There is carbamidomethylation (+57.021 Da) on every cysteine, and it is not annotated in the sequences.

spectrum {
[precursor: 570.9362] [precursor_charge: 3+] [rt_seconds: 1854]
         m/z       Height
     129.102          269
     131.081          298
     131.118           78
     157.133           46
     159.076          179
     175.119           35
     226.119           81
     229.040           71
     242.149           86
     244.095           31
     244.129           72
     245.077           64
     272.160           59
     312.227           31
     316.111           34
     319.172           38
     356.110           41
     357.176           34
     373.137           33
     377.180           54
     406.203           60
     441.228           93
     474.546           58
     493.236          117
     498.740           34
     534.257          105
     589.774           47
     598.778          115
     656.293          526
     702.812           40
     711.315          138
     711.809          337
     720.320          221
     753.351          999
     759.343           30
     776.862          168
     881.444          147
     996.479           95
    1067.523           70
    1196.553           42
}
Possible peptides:
1. SALQDEADKPYSSGSR - very strong, 99%
Modified residues: none; Theoretical neutral mass: 1709.7857 Da; Matched intensity: 85%; Backbone bonds with an ion: 12 of 15; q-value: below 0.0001; Protein: Protein piccolo (PCLO, Q9Y6V0); Protein positions: 4273-4288; Taxon: Homo sapiens
Assigned peaks:
a2	131.081
b2	159.076
y1	175.119
int. LQ	242.149
int. DK	244.129
int. DE	245.077
b3	272.160
int. DEA	316.111
y3	319.172
int. LQD	357.176
int. QDE	373.137
y7²⁺	377.180
y4	406.203
y8²⁺	441.228
y5	493.236
y9²⁺	498.740
y10²⁺	534.257
y11-H2O²⁺	589.774
y11²⁺	598.778
y6	656.293
y13-H2O²⁺	711.315
y13-NH3²⁺	711.809
y13²⁺	720.320
y7	753.351
y14²⁺	776.862
y8	881.444
y9	996.479
y10	1067.523
y11	1196.553

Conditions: Organism of origin: Homo sapiens. Sample conditions: material: frontal cortex; clinical group: Alzheimer's disease. Proteins were cut into peptides with trypsin. Acquisition: HCD on Orbitrap Eclipse.